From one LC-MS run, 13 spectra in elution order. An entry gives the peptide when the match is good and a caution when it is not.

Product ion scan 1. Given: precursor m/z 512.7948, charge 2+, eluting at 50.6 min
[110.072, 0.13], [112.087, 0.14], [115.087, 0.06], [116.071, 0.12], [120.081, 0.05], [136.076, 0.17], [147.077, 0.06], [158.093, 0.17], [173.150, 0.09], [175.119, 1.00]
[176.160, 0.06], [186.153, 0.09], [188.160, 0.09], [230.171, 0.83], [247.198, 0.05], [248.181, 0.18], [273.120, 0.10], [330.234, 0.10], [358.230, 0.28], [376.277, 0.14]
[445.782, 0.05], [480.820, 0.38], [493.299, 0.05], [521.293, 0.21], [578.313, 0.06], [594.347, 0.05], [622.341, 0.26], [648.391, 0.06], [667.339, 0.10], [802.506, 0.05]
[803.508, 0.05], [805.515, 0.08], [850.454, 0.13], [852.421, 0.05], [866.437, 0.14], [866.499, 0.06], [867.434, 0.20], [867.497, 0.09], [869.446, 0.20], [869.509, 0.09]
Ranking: not identified

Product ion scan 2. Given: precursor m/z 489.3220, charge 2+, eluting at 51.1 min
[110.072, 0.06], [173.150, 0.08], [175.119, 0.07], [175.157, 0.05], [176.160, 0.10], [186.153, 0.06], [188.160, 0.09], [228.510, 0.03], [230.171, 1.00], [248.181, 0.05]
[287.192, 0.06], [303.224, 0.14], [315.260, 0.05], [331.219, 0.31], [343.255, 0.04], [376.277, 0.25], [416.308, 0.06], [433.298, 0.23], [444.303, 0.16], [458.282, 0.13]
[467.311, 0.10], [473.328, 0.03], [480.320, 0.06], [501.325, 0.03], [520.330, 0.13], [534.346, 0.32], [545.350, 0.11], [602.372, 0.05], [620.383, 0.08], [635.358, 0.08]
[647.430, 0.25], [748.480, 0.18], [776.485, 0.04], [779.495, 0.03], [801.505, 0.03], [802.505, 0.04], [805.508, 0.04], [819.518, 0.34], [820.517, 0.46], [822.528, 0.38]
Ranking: unassigned

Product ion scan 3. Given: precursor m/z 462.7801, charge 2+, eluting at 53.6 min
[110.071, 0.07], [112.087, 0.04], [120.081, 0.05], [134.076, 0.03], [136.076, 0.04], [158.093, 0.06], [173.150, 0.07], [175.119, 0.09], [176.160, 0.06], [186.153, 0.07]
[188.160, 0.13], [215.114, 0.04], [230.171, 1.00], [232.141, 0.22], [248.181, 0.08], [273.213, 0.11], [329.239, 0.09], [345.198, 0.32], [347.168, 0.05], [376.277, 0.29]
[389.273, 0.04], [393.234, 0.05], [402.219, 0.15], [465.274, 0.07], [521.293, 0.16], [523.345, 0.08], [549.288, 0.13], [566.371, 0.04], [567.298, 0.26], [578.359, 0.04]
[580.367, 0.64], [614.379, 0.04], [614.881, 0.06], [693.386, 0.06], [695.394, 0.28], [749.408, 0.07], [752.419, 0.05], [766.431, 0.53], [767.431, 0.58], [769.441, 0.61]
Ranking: unknown

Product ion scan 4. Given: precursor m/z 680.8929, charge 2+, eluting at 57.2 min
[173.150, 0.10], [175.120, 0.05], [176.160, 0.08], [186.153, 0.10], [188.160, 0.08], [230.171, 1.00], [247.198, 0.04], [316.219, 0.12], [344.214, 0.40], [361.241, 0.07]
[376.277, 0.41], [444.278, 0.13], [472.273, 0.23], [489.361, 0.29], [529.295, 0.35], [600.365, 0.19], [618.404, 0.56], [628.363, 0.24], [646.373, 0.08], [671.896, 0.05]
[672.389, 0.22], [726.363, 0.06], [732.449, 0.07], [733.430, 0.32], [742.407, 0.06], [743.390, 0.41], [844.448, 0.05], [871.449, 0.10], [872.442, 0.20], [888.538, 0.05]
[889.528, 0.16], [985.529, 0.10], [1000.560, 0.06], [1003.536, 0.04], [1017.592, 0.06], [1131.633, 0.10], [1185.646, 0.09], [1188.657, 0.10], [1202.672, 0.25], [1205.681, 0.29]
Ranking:
1) (tmt)-NINGDELK(tmt)	85%
Modifications: a TMT 6/10/11-plex tag on the N-terminus and a TMT 6/10/11-plex tag on K8; Molecular formula: C53[13C]8H103N13[15N]2O19; Calculated mass: 1359.7764 Da; Intensity explained: 62%
Peak labels: 230.17 intact tag; 618.40 y3; 376.28 y1; 743.39 b5; 344.21 b1; 733.43 y4; 489.36 y2; 628.36 b4; 672.39 p-NH3++; 872.44 b6; 600.37 a4; 316.22 a1; 726.36 b5-NH3; 1000.56 y7-NH3; 671.90 p-H2O++

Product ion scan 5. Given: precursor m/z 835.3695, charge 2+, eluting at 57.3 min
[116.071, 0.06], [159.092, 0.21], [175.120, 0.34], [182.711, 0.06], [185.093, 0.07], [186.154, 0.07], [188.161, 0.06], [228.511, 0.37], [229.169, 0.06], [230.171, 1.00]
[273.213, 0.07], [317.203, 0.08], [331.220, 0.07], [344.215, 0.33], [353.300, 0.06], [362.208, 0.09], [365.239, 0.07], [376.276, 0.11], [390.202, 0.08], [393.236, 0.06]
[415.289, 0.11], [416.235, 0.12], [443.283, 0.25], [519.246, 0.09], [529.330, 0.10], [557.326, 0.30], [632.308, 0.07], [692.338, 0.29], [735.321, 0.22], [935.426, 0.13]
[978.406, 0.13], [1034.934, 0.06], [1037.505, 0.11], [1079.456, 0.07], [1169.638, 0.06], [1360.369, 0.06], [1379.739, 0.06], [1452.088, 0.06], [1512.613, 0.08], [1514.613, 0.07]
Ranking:
1) (tmt)-C(cam)ETDQDTTWER	90%
Modifications: a TMT 6/10/11-plex tag on the N-terminus and carbamidomethylation on C1; Molecular formula: C65[13C]4H105N18[15N]O27S; Calculated mass: 1668.7253 Da; Intensity explained: 46%
Peak labels: 230.17 intact tag; 175.12 y1; 692.34 y5; 735.32 b4; 159.09 imm W; 978.41 b6; 935.43 y7; 362.21 a1; 519.25 b2; 390.20 b1; 1079.46 b7

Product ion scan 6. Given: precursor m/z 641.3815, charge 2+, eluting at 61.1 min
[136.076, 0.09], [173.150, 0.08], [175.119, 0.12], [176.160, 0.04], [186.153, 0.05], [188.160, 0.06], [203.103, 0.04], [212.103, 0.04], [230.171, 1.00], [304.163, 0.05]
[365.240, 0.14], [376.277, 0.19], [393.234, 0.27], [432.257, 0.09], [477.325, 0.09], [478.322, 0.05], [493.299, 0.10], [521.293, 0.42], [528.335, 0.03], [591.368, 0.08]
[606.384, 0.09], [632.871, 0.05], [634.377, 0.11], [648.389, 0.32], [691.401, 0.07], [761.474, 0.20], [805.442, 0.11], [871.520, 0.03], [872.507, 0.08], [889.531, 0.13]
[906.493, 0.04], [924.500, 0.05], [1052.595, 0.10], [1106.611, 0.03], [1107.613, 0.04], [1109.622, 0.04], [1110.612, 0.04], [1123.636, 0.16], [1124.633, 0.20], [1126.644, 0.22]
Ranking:
1) (tmt)-YQIGNTK(tmt)	90%
Modifications: a TMT 6/10/11-plex tag on the N-terminus and a TMT 6/10/11-plex tag on K7; Molecular formula: C52[13C]8H98N12[15N]2O16; Calculated mass: 1280.7494 Da; Intensity explained: 70%
Peak labels: 230.17 intact tag; 521.29 b2; 648.39 y4; 393.23 b1; 761.47 y5; 376.28 y1; 365.24 a1; 889.53 y6; 634.38 b3; 805.44 b5; 493.30 a2; 136.08 imm Y; 606.38 a3; 477.33 y2; 872.51 y6-NH3; 591.37 y3; 691.40 b4; 632.87 p-NH3++; 906.49 b6; 871.52 y6-H2O

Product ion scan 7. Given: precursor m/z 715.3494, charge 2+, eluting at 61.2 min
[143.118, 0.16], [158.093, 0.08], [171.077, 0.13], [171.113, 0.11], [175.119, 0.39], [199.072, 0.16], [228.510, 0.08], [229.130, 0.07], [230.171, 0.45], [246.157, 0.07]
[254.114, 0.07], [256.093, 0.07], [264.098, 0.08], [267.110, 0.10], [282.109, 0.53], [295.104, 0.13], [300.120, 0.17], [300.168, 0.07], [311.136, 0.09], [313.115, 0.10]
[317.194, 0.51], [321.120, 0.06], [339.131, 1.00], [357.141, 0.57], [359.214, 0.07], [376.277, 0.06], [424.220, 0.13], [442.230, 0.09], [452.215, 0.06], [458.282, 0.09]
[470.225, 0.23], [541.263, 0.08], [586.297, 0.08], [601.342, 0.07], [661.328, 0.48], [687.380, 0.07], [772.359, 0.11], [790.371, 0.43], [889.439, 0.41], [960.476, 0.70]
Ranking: unknown

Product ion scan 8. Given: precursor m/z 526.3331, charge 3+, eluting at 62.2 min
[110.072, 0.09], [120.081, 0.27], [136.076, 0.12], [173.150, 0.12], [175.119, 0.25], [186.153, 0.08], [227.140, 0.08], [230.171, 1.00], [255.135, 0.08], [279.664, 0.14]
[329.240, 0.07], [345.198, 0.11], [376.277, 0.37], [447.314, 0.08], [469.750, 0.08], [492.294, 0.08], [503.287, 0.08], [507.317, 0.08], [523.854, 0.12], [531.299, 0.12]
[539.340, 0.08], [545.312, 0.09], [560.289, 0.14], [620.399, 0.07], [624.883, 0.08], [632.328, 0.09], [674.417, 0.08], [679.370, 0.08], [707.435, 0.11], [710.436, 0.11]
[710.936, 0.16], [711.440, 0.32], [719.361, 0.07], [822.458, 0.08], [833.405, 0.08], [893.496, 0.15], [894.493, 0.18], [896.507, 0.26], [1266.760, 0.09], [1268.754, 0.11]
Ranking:
1) (tmt)-VSDK(tmt)ELAK(tmt)	65%
Peak labels: 230.17 intact tag; 376.28 y1; 523.85 y5++; 531.30 b3; 624.88 y7++; 447.31 y2; 329.24 b1

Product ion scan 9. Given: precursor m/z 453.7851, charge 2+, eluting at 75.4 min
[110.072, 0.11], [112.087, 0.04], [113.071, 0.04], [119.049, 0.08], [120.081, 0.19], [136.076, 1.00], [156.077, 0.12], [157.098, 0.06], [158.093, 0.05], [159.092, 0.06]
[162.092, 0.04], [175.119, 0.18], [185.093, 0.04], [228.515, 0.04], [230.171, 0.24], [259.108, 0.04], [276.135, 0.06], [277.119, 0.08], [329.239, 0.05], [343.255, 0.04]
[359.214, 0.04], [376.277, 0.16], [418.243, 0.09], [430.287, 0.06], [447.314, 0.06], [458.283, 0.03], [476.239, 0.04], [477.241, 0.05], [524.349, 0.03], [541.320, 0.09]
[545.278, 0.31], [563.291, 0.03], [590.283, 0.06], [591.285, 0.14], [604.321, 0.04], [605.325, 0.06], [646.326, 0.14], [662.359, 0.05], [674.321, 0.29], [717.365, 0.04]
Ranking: unassigned

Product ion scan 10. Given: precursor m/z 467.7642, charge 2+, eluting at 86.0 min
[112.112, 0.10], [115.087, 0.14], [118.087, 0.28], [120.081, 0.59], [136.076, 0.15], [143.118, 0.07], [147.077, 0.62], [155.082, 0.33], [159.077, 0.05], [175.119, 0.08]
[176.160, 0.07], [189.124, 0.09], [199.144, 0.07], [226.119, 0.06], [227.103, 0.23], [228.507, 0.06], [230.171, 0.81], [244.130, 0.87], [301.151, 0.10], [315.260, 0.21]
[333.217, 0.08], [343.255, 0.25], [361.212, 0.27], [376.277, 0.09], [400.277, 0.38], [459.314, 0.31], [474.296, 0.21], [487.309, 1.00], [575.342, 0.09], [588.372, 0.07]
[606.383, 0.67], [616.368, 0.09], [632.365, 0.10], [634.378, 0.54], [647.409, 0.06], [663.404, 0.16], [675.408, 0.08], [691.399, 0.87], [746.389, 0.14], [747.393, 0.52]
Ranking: no reliable match

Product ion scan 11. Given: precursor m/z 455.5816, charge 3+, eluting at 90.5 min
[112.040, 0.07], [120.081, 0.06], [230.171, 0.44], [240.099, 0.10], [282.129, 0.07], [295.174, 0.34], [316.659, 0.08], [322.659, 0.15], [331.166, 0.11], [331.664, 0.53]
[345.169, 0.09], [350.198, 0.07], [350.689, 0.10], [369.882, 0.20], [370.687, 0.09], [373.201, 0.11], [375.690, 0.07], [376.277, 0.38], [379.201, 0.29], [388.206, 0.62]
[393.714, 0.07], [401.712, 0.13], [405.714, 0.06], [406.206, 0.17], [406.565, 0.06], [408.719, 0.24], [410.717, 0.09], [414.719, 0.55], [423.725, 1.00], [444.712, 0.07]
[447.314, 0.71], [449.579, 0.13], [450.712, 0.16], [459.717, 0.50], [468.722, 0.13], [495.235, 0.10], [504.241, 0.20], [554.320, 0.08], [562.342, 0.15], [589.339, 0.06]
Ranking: not identified

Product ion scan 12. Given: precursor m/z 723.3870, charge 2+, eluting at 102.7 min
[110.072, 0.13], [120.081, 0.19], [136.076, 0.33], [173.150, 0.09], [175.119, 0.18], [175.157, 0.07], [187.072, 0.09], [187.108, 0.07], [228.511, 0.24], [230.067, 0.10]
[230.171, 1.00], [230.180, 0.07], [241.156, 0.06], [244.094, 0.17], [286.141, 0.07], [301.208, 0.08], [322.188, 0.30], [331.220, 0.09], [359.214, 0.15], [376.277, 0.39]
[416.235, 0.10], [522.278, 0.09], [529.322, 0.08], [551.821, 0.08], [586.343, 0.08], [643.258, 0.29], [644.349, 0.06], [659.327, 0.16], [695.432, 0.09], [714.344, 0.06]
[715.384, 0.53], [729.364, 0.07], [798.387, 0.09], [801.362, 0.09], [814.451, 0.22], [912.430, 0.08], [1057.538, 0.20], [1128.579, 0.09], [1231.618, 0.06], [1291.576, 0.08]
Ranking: no reliable match

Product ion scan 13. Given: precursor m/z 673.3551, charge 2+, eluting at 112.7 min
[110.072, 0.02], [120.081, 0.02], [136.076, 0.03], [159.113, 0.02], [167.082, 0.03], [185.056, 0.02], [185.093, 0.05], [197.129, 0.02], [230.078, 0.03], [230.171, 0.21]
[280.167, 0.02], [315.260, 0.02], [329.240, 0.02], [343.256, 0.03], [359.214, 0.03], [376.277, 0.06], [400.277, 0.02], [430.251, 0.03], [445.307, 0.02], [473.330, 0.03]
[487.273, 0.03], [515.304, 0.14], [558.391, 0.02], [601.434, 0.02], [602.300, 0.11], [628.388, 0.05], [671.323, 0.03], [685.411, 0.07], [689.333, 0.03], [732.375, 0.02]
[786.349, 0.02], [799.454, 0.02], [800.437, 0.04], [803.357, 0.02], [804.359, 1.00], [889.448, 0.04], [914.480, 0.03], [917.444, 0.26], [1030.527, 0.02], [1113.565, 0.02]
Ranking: none found

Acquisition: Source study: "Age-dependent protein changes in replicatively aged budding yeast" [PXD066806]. organism=Saccharomyces cerevisiae. Nuclei isolated with a kit, bead-beaten in urea buffer, reduced, alkylated, methanol/chloroform precipitated, trypsin digested, C18 desalted, TMT labelled and pooled; nano C18 LC, 2 h gradient, Q Exactive HF-X, HCD MS2. Sample details: strain: BY4743 (diploid); material: isolated nuclei. The sample was digested using trypsin.